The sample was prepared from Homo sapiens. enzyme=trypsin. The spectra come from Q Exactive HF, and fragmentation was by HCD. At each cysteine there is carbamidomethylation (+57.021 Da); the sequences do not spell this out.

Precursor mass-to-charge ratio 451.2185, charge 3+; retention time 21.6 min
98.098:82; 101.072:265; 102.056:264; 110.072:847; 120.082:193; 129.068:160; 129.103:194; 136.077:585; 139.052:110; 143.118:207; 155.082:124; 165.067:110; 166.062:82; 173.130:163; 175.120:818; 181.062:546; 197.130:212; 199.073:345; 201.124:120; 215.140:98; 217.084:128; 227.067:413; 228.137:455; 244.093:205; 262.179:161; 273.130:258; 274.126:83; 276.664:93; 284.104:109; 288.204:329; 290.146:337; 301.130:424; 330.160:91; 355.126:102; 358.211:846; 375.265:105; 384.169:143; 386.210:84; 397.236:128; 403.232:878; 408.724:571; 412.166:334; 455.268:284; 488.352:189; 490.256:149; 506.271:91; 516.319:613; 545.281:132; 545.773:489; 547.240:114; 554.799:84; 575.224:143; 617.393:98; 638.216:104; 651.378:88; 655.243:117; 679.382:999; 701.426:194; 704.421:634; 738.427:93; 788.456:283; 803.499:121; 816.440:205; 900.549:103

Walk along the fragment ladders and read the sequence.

For the precursor at m/z 451.2185 in charge state 3+, the neutral mass is 1350.634 Da.

y ladder, read from the C-terminal end, beginning with water plus a proton (19.018):
y1 175.120: +156.102 = R
y2 290.146: +115.026 = D
y3 403.232: +113.086 = L/I
y4 516.319: +113.087 = L/I
y5 679.382: +163.063 = Y
y6 816.440: +137.058 = H
Last y ion to MH+: 535.20 = a gap that this step does not resolve

Reading, N- to C-terminus: [535.20]HYLLDR (unresolved stretches are given as masses). I and L are not distinguished.

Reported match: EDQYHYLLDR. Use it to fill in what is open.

535.20 = EDQY (calculated 535.191)
Whole peptide: calculated 1350.620 Da, measured 1350.634.

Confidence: 99%
Assigned peaks:
101.072,Imm-Q
102.056,a1
110.072,Imm-H
136.077,Imm-Y
175.120,y1
217.084,a2
227.067,b2-H2O
244.093,internal DQ
290.146,y2
301.130,internal YH
355.126,b3-H2O
386.210,y3-NH3
403.232,y3
408.724,y6^2
490.256,y7^2
516.319,y4
545.281,y8-H2O^2
545.773,y8-NH3^2
679.382,y5
816.440,y6